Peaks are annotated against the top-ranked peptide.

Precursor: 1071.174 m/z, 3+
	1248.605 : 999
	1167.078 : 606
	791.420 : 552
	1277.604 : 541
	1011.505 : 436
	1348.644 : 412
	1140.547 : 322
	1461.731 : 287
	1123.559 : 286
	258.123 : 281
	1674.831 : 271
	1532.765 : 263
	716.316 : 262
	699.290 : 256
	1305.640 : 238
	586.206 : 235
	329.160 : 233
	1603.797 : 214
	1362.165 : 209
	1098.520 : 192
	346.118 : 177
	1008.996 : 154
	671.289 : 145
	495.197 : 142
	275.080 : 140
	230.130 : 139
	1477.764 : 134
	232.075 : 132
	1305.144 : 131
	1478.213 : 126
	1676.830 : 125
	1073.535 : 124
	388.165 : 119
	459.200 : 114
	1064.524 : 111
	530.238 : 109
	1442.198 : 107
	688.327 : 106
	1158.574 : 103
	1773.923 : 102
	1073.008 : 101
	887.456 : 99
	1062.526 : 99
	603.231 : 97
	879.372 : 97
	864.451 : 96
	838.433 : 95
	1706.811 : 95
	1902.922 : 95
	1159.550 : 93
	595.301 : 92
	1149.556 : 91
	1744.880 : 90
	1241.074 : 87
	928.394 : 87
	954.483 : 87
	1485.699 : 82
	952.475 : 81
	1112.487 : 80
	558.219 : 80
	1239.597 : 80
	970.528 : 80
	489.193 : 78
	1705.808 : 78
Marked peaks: {"595.301": "y4", "791.420": "y6 +PV", "954.483": "y7 +Y", "1011.505": "y8 +G", "1140.547": "y9 +E", "1277.604": "y10 +H", "1348.644": "y11 +A", "1461.731": "y12 +L", "1532.765": "y13 +A", "1603.797": "y14 +A", "1674.831": "y15 +A", "1773.923": "y16 +V", "887.456": "y16++", "1902.922": "y17 +E", "1008.996": "y18++ +N", "1123.559": "y20++ +TQ", "1167.078": "y21++ +S", "1248.605": "y22++ +Y", "1305.144": "y23++ +I", "1362.165": "y24++ +N", "1442.198": "y25++ +C(cam)", "258.123": "b2 +WA", "329.160": "b3 +A", "489.193": "b4 +C(cam)", "603.231": "b5 +N", "716.316": "b6 +I", "879.372": "b7 +Y", "1064.524": "y19-NH3++", "1158.574": "y21-NH3++", "1239.597": "y22-H2O++", "586.206": "b5-NH3", "699.290": "b6-NH3", "230.130": "a2", "688.327": "a6", "232.075": "int(AC(cam))", "275.080": "int(C(cam)N)", "346.118": "int(AC(cam)N)", "388.165": "int(C(cam)NI)", "459.200": "int(AC(cam)NI)", "1305.640": "y23++ M+1"}
Match: WAAC(cam)NIYSTQNEVAAALAHEGYPVYAWR (confident)
PTMs: carbamidomethylation on C4 | Theoretical neutral mass: 3210.4982 Da | Matched intensity: 79% | Neutral mass: 3210.500 Da

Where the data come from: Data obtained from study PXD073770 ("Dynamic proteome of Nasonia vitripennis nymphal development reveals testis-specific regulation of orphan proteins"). The sample comes from Nasonia vitripennis. Peptides were generated by digestion with trypsin. Analysis was carried out on Q Exactive HF.